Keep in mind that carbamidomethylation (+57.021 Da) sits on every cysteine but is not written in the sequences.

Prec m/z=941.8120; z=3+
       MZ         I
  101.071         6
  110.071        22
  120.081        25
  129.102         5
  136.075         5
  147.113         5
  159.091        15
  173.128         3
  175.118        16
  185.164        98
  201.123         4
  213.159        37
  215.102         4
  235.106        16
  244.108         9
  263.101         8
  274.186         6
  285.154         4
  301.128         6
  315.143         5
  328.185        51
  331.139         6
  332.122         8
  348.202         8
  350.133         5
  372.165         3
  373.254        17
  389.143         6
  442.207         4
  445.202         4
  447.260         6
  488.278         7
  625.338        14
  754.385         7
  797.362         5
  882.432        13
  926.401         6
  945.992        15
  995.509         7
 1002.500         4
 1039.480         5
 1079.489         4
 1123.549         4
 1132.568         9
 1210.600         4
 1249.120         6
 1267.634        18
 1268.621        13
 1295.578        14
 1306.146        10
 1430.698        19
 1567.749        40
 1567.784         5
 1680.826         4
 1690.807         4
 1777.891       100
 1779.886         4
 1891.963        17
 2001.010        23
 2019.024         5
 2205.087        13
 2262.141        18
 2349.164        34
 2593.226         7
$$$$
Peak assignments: y1 +R at 175.118 | y2 +V at 274.186 | y3 +V at 373.254 | y4 +D at 488.278 | y5 +H at 625.338 | y6 +E at 754.385 | y7 +Q at 882.432 | y8 +I at 995.509 | y10 +SQ at 1210.600 | y11 +G at 1267.634 | y12 +Y at 1430.698 | y13 +H at 1567.749 | y14 +L at 1680.826 | y15 +P at 1777.891 | y16(2+) +L at 945.992 | y17 +Q at 2019.024 | y18 +W at 2205.087 | y19 +G at 2262.141 | y20 +S at 2349.164 | y22(2+) +DF at 1306.146 | b2 +IV at 213.159 | b3 +D at 328.185 | y17-H2O at 2001.010 | y22-H2O at 2593.226 | a2 at 185.164 | internal VD at 215.102 | internal FS at 235.106 | internal GW at 244.108 | internal DF at 263.101 | internal HY at 301.128 | internal WQ at 315.143 | internal SGW at 331.139 | internal DFS-H2O at 332.122 | internal PLH at 348.202 | internal DFS at 350.133 | internal GWQ at 372.165 | Q immonium at 101.071 | H immonium at 110.071 | F immonium at 120.081 | Y immonium at 136.075 | W immonium at 159.091
Interpretation: IVDFSGWQLPLHYGSQIQEHDVVR
Confidence: 0.50
Other possibilities: IVDFSGWQLPIHYGSQIQEHDVVR, 0.50
I/L variants: identical fragment masses.
Observed mass: 2822.414 Da

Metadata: Digestion enzyme: trypsin. Analysis was carried out on Q Exactive. Where isotope peaks gave a fragment's charge, it was converted to its singly charged m/z.